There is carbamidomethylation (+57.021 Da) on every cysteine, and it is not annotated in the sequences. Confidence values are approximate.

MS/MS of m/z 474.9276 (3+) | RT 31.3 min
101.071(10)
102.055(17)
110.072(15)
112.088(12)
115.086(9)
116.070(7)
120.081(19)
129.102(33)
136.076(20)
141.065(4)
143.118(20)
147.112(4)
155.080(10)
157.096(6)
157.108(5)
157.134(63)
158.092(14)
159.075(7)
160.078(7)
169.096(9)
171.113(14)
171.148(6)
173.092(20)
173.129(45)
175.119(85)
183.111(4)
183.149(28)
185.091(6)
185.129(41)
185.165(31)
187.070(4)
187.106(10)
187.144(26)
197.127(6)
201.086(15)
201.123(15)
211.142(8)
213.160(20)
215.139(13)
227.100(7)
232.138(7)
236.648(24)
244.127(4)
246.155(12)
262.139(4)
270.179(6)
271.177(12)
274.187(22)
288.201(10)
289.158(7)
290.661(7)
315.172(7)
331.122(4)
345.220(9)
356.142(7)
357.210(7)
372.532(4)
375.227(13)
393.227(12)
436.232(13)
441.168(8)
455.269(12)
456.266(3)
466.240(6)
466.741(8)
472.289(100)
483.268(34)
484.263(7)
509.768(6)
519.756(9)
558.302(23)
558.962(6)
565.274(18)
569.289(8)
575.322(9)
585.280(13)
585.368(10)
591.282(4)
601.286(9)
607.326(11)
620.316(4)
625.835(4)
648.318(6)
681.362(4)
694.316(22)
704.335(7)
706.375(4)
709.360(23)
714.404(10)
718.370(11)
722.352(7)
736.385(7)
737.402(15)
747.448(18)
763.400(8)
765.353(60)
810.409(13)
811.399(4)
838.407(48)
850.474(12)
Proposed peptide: SARPAPEELPSIR
Probability correct: 0.50
Close rivals: SARPAPEELPSLR (prob. 0.50)
Neutral mass: 1421.761 Da
Explained peaks under the best match:
y1 175.119
y2 288.201
y4 472.289
y4++ 236.648
y5 585.368
y6 714.404
b2 159.075
b3 315.172
b3++ 158.092
b5 483.268
b6++ 290.661
b7 709.360
b8 838.407
y1-H2O 157.108
y2-NH3 271.177
y4-NH3 455.269
b2-H2O 141.065
b5-NH3 466.240
a7 681.362
a8 810.409
internal-PEE 356.142
immonium E 102.055
immonium R-NH3 112.088

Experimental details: Sample origin: Frankia alni ACN14a. The sample: strain: ACN14a. Enzyme: trypsin. What were the spectra measured on? Q Exactive.